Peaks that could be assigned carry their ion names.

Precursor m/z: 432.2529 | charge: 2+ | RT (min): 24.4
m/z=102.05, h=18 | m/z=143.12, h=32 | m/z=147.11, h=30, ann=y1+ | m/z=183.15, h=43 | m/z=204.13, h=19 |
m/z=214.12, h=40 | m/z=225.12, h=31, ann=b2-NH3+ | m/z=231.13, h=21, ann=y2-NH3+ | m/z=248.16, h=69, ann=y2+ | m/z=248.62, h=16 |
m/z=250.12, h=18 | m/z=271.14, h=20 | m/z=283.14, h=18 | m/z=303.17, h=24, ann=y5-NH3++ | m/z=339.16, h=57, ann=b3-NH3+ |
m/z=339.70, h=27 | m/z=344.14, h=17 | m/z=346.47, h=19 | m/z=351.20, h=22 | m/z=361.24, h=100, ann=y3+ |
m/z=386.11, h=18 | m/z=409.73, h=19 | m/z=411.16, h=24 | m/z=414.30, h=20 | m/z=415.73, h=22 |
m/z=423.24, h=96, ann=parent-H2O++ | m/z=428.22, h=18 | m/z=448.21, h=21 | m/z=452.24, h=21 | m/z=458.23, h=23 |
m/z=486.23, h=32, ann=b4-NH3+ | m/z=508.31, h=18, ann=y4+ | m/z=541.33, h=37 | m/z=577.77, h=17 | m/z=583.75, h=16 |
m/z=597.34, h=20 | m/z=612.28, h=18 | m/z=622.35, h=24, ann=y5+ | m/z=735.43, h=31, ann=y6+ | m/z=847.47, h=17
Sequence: QLNFLTK
Posterior probability: 99%
Close rivals: n/a
Chemical formula: C40H66N10O11; Precursor mass error: -0.0 ppm; Share of listed intensity explained: 46%; Bonds covered: 6 of 6; Protein: Scaffold protein ILK (ILK, Q13418); Protein's organism: Homo sapiens; Observed mass: 862.491 Da; Order not shown by the fragments: none

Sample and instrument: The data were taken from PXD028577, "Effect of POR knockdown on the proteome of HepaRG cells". Species sampled: Homo sapiens. Proteomic effects of CRISPR/Cas9-mediated POR knockdown in the human hepatic cell line HepaRG were studied. Two independent POR knockdown lines were compared with a vector control line using label-free LC-MS/MS, with three biological replicates each. Proteins were proteolysed with trypsin. MS instrument: 6550 iFunnel Q-TOF LC/MS.